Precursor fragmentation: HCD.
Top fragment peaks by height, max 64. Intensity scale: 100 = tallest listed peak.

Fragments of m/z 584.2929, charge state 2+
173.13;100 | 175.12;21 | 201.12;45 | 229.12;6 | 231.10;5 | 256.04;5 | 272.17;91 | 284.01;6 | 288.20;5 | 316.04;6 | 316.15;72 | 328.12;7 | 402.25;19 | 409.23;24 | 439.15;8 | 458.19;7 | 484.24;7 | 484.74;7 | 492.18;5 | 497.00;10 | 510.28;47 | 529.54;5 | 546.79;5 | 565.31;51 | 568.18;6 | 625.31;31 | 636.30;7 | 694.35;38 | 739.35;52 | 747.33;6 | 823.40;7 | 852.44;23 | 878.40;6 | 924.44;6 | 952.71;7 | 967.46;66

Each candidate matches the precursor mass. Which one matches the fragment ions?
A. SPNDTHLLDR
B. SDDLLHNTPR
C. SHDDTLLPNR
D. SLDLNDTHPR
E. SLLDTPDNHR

Choose D, SLDLNDTHPR.

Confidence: confident
Peak identities:
ion	m/z
a2	173.13
y1	175.12
b2	201.12
internal LD	229.12
y2	272.17
b3	316.15
y3	409.23
internal DLND	458.19
y8^2	484.24
y4	510.28
y5	625.31
y6	739.35
y7	852.44
b8-H2O	878.40
y8	967.46